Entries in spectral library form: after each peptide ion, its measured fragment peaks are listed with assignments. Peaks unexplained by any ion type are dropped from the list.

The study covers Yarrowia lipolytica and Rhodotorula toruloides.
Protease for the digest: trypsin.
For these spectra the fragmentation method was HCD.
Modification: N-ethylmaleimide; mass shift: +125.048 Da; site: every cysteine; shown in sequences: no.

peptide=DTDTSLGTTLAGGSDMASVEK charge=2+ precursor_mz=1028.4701
276.155	13	y2
433.156	12	b4
462.257	14	y4
502.179	20	b5-H2O
533.296	12	y5
615.264	21	b6-H2O
664.332	14	y6
773.334	13	b8-H2O
874.368	16	b9-H2O
923.414	19	y9
980.431	87	y10
1051.466	100	y11
1164.547	45	y12
1265.592	34	y13
1366.628	25	y14
1423.668	79	y15
1536.731	13	y16
Chance of being right: 99%

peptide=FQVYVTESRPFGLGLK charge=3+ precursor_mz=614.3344
120.080	29	immonium F
136.075	3	immonium Y
147.112	3	y1
235.144	5	int(VY-CO)
259.108	8	b2-NH3
263.139	4	int(VY)
276.134	33	b2
375.203	5	b3
487.793	3	y9(2+)
602.838	12	y11(2+)
608.660	7	p-NH3(3+)
652.372	17	y12(2+)
731.445	3	y7
733.903	55	y13(2+)
783.438	100	y14(2+)
847.466	7	y15(2+)
1204.663	6	y11
1303.734	2	y12
Chance of being right: 99%

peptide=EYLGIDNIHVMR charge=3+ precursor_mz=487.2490
110.071	3	immonium H
136.075	10	immonium Y
143.117	14	int(LG-CO)
171.113	6	int(LG)
175.118	6	y1
230.076	4	int(DN)
265.118	28	a2
271.647	7	y4(2+)
275.103	6	b2-H2O
286.140	3	int(GID)
293.113	9	b2
306.159	9	y2
328.189	3	y5(2+)
385.211	8	y6(2+)
388.187	9	b3-H2O
389.882	5	y10(3+)
400.184	4	int(GIDN)
405.228	12	y3
434.210	3	y7-NH3(2+)
442.724	38	y7(2+)
445.209	6	b4-H2O
499.266	18	y8(2+)
527.777	100	y9(2+)
542.287	36	y4
584.319	26	y10(2+)
655.371	9	y5
769.415	10	y6
867.411	3	y7-NH3
884.439	27	y7
1054.546	4	y9
Chance of being right: 99%

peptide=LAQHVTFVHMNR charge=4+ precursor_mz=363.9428
110.070	81	immonium H
120.080	100	immonium F
175.118	25	y1
279.133	41	y4(2+)
380.861	29	y9(3+)
402.203	13	y6(2+)
420.201	48	y3
433.218	11	b4-NH3
452.726	17	y7(2+)
557.260	56	y4
570.787	13	y9(2+)
656.333	15	y5
803.387	14	y6
904.444	38	y7
Chance of being right: 99%

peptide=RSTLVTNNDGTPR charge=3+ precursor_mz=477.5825
175.119	11	y1
272.172	27	y2
329.698	10	b6(2+)
345.188	13	b3
412.230	11	y4-H2O
430.242	64	y4
458.273	100	b4
471.909	13	p-NH3(3+)
529.347	26	a5
545.270	39	y5
557.341	93	b5
640.379	17	b6-H2O
642.288	10	y6-NH3
658.390	24	b6
659.313	37	y6
756.330	21	y7-NH3
772.433	21	b7
773.356	22	y7
857.375	21	y8-NH3
874.402	19	y8
Chance of being right: 99%

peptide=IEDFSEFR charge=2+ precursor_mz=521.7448
120.080	5	immonium F
175.119	4	y1
207.113	2	int(FS-CO)
215.139	37	a2
235.107	2	int(FS)
243.133	27	b2
245.076	1	int(ED)
305.160	1	y2-NH3
322.187	8	y2
343.168	1	y5(2+)
358.161	9	b3
451.229	3	y3
512.743	1	p-H2O(2+)
538.262	15	y4
685.329	22	y5
782.346	2	y6-H2O
783.329	1	y6-NH3
800.355	100	y6
911.387	6	y7-H2O
929.396	53	y7
Chance of being right: 99%